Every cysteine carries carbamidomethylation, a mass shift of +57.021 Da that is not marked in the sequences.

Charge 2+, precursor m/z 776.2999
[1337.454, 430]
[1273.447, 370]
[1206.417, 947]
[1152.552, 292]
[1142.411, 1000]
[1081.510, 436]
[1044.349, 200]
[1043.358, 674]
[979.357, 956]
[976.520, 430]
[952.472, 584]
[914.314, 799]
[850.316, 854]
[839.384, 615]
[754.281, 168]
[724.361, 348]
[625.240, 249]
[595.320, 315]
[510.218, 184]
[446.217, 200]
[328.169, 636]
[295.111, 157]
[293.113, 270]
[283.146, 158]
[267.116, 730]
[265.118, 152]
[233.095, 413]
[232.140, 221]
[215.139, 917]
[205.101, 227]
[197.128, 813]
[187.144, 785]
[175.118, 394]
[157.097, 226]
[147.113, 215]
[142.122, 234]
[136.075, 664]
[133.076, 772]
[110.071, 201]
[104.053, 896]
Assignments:
175.118 y1 +R
232.140 y2 +G
510.218 y4 +M[+15.9949]M
625.240 y5 +D
754.281 y6 +E
914.314 y7 +C
1043.358 y8 +E
1206.417 y9 +Y
1337.454 y10 +M
215.139 b2 +IT
446.217 y4-CH4SO
850.316 y7-CH4SO
979.357 y8-CH4SO
197.128 b2-H2O
328.169 b3-H2O
187.144 a2
205.101 int(TM-CO)
233.095 int(TM)
265.118 int(YE-CO)
267.116 int(MY-CO)
293.113 int(YE)
295.111 int(MY)
104.053 imm M
136.075 imm Y
Interpretation: ITMYECEDM[+15.9949]MGR
Match probability: 0.55
Other possibilities: ITMYECEDMM[+15.9949]GR (confidence 0.40)
From protein: Beta-crystallin A2 (cryba2a, Q6IQU2) | Position in protein: 108-119 | Taxon: Danio rerio

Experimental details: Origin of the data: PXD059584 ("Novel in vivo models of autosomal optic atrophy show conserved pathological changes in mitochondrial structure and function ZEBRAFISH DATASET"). organism=Danio rerio. Sample details: material: larval heads. Digestion protease: trypsin. Tandem mass spectra were obtained on Q Exactive. Where isotope peaks gave a fragment's charge, it was converted to its singly charged m/z.